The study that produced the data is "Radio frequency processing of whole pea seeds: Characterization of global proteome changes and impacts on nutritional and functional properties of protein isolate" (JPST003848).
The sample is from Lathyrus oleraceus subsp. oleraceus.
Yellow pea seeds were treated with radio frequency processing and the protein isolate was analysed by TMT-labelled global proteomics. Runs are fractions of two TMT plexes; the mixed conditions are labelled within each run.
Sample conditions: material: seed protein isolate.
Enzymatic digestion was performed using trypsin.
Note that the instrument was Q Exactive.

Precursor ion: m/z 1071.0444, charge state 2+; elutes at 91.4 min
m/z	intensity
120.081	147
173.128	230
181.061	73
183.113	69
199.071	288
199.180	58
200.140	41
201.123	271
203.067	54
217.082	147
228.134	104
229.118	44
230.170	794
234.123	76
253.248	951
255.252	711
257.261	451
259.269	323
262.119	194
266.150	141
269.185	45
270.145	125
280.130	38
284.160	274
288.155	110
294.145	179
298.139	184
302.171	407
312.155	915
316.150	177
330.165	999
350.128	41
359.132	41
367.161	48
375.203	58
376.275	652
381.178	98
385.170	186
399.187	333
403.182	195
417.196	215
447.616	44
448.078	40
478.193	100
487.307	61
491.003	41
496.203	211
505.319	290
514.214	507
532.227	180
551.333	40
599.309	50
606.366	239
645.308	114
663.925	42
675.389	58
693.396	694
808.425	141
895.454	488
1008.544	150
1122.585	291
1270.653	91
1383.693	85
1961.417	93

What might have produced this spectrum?
[Acetyl]-SSLSDLINFNLSDSTEK[TMT6plex]
Conf.: 99%

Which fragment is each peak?
330.165 b3+
312.155 b3-H2O+
230.170 cleaved tag
693.396 y4+
376.275 y1+
514.214 b5-H2O+
895.454 y6+
302.171 a3+
399.187 b4-H2O+
1122.585 y8+
505.319 y2+
199.071 b2-H2O+
201.123 internal SL
606.366 y3+
173.128 internal SL-CO
417.196 b4+
403.182 internal SLSD
262.119 internal NF
298.139 internal LSD-H2O
532.227 b5+
316.150 internal LSD
1008.544 y7+
120.081 imm(F)
217.082 b2+
808.425 y5+
270.145 internal SLS-H2O
645.308 b6+
288.155 internal SLS
228.134 internal IN
1383.693 y10+
234.123 internal NF-CO
183.113 internal SL-H2O
487.307 y2-H2O+
375.203 internal INF
675.389 y4-H2O+
203.067 internal SD
229.118 internal DL
200.140 internal IN-CO

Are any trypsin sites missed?
No missed sites.

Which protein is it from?
Glutamine synthetase root isozyme A (GS3A, P07694, Pisum sativum), residues 2 to 18; the same sequence is also encoded elsewhere (other genes: 2).